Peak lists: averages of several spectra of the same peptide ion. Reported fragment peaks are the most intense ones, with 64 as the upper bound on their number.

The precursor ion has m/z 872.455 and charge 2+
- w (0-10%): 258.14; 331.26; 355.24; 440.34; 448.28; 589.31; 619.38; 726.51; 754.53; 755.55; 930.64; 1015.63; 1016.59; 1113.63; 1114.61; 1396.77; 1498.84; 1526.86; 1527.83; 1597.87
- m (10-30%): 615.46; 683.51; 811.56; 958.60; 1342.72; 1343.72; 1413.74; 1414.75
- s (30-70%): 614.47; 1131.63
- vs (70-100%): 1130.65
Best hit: RLNAVEAGFGDPDAIAK 0.99
Modifications: none
Calculated monoisotopic mass: 1742.8951 Da
Matched intensity: 93%
Backbone bonds with an ion: 10 of 16
Fragment annotation:
| m/z | ion |
|---|---|
| 331.26 | y3 |
| 614.47 | y6 |
| 615.46 | y6 iso1 |
| 683.51 | b6 |
| 726.51 | a7 |
| 754.53 | b7 |
| 755.55 | b7 iso1 |
| 811.56 | b8 |
| 930.64 | a9 |
| 958.60 | b9 |
| 1015.63 | b10 |
| 1016.59 | b10 iso1 |
| 1113.63 | b11-NH3 |
| 1114.61 | b11-NH3 iso1 |
| 1130.65 | b11 |
| 1131.63 | b11 iso1 |
| 1342.72 | b13 |
| 1396.77 | b14-NH3 |
| 1413.74 | b14 |
| 1414.75 | b14 iso1 |
| 1498.84 | a15 |
| 1526.86 | b15 |
| 1527.83 | b15 iso1 |
| 1597.87 | b16 |

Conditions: The sample was sourced from Zea mays. Spectra were acquired by HCD fragmentation. Fragment tolerance: 0.5 m/z.